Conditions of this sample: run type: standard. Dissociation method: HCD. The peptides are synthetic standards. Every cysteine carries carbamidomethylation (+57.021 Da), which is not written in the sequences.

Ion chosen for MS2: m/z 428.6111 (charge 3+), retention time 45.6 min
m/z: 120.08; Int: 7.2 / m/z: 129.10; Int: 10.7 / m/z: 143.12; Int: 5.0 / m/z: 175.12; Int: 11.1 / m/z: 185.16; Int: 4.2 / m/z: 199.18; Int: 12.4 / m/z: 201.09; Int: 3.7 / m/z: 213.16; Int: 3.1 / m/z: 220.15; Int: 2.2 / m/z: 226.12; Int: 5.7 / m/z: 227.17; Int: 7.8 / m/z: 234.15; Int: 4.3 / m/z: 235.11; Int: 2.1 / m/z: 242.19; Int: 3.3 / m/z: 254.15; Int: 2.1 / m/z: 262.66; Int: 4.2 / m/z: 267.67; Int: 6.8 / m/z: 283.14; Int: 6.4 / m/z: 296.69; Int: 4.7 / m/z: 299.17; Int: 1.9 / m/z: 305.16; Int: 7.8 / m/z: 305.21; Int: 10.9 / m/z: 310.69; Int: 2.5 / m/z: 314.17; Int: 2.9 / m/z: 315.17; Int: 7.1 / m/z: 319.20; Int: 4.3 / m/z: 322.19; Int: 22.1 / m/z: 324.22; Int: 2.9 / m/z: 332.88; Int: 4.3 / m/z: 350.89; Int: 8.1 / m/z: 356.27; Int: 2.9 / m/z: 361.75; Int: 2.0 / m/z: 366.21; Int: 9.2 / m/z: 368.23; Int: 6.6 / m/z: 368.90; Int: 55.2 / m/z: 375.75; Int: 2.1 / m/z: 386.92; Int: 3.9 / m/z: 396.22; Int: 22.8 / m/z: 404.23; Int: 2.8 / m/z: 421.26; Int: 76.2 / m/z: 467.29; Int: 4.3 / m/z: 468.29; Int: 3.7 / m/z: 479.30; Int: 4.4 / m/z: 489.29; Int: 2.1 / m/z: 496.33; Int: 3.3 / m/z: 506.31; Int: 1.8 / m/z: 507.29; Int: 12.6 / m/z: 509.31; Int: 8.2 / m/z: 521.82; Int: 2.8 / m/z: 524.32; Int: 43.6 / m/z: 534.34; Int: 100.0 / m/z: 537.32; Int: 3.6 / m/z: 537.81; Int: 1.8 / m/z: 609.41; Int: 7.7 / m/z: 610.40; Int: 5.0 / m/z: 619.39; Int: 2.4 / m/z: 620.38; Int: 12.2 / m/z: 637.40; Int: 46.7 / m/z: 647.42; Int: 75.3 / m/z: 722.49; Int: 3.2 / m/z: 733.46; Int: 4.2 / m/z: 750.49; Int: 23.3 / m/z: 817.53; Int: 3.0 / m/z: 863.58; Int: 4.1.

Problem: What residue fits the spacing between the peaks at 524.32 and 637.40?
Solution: The observed gap, 113.08, agrees with the residue mass of leucine or isoleucine (L/I), 113.08.

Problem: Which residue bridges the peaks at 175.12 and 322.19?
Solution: That is a gap of 147.07, so it matches phenylalanine (F) (residue mass 147.07).

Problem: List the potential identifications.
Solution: KLPQGIIIVFR 99%

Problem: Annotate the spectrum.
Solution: 120.08 immonium F, 175.12 y1, 185.16 internal IV-CO, 199.18 internal II-CO, 213.16 internal IV, 226.12 internal PQ, 227.17 internal II, 234.15 b4(2+), 242.19 b2, 254.15 b5-NH3(2+), 262.66 b5(2+), 267.67 y4(2+), 283.14 internal PQG, 299.17 internal QGI, 305.16 y2-NH3, 310.69 b6-NH3(2+), 319.20 b6(2+), 322.19 y2, 324.22 y5(2+), 375.75 b7(2+), 396.22 internal LPQG, 404.23 y3-NH3, 421.26 y3, 467.29 b4, 496.33 a5, 506.31 b5-H2O, 507.29 b5-NH3, 509.31 internal PQGII, 521.82 y9(2+), 524.32 b5, 534.34 y4, 609.41 a6, 619.39 b6-H2O, 620.38 b6-NH3, 637.40 b6, 647.42 y5, 722.49 a7, 733.46 b7-NH3, 750.49 b7, 817.53 y7